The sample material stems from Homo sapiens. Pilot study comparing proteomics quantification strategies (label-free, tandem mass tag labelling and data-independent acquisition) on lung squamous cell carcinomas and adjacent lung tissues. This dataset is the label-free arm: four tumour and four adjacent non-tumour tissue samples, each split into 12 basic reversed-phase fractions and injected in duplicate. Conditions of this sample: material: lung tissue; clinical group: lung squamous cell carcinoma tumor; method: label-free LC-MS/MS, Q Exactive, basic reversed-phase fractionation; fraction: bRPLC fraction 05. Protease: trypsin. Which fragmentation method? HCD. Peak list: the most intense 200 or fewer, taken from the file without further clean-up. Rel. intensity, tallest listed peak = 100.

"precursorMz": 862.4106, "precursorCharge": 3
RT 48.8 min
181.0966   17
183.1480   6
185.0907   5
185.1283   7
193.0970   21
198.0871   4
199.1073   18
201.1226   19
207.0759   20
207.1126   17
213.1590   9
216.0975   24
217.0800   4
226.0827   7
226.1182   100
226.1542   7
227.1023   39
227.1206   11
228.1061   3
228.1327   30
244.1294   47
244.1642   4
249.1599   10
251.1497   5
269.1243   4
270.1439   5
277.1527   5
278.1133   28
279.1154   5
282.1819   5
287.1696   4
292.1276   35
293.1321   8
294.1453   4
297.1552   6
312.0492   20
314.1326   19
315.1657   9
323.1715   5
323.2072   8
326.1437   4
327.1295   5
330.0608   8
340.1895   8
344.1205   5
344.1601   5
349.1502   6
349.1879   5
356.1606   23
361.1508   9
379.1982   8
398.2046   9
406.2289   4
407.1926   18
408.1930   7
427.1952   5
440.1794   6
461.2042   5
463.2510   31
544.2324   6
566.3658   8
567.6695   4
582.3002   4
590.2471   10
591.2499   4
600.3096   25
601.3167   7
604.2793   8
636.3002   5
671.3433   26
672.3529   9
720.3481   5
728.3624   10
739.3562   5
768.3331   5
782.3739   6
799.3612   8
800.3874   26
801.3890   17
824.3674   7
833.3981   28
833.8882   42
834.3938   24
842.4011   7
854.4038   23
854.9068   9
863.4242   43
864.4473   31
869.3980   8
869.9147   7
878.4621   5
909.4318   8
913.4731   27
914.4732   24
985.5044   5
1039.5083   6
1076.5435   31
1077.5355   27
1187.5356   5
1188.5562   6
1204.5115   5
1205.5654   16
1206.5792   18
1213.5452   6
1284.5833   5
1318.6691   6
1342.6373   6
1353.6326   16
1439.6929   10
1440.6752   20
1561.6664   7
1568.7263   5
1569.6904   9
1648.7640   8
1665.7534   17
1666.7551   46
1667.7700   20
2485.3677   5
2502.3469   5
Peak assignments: y4 (406.23) | y5 +G (463.25) | y6 +H (600.31) | y7 +A (671.34) | y8 +E (800.39) | y9 +I (913.47) | y10 +Y (1076.54) | y11 +E (1205.57) | y13 +SF (1439.69) | y13^2 (720.35) | y14 +E (1568.73) | y15 +P (1665.75) | y15^2 (833.40) | b2 +[Carbamyl]-SL (244.13) | b3 +Y (407.19) | y3-H2O (287.17) | y6-H2O (582.30) | y8-H2O (782.37) | y11-NH3 (1188.56) | y15-NH3 (1648.76) | y17-H2O^2 (909.43) | b2-H2O (226.12) | b5-H2O (604.28) | a3 (379.20) | internal-SAG-H2O (198.09) | internal-SAG (216.10) | internal-AGV (228.13) | internal-PES (314.13) | internal-SAGV (315.17) | internal-FEY (440.18) | internal-PESF (461.20) | internal-PESFE (590.25) | b2-H2O M+1 (227.12) | b3 M+1 (408.19) | internal-PESFE M+1 (591.25) | y6 M+1 (601.32) | y7 M+1 (672.35) | y8 M+1 (801.39) | y9 M+1 (914.47) | y11 M+1 (1206.58)
Match: [Carbamyl]-SLYQSAGVAPESFEYIEAHGTGTK 99%
Chemical formula: C114H169N29O40 | Matched intensity: 43%